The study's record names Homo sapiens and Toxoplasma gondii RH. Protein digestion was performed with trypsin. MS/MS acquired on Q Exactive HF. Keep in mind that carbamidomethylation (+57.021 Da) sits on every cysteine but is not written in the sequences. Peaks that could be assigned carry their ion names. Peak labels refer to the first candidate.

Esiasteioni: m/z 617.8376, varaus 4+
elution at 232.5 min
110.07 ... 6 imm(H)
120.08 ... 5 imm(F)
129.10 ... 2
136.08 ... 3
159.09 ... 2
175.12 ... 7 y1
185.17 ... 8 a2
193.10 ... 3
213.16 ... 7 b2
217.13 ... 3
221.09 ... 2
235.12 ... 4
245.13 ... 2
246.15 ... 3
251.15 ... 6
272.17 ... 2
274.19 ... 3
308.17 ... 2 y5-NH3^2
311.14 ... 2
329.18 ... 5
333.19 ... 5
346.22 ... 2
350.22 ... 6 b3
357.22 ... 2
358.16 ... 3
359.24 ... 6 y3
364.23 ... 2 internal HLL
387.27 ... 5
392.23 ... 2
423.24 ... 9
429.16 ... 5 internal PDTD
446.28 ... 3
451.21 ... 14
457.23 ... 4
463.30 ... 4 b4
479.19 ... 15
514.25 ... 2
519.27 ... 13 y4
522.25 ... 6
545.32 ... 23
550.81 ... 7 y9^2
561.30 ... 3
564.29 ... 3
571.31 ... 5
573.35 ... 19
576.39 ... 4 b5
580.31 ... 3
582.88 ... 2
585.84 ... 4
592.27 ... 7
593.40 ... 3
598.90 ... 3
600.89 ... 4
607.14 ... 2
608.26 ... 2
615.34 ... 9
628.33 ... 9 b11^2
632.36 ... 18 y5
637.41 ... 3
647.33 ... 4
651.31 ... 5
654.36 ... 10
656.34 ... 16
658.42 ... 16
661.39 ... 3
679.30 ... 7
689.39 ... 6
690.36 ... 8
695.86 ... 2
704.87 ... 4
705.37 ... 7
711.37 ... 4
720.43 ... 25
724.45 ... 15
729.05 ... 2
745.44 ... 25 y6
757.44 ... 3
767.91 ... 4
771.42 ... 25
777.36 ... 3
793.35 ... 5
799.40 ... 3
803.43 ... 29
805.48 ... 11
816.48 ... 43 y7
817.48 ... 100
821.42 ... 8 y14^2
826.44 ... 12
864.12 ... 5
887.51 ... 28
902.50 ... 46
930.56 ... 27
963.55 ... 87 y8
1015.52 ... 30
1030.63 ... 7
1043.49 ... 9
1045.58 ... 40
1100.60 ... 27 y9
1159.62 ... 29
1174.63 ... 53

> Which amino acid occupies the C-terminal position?
Arginine, symbol R.

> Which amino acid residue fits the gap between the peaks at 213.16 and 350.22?
Gap of 137.06 observed, consistent with residue mass 137.06 for histidine (H).

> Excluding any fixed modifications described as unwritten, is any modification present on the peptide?
No modification to report.

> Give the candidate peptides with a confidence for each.
1) LVHLLHNPDTDLHFALLCIAR, 99%

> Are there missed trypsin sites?
No missed sites.

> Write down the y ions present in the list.
y1, y3, y4, y5, y6, y7, y8, y9 and y14.

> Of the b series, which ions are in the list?
b2, b3, b4, b5 and b11.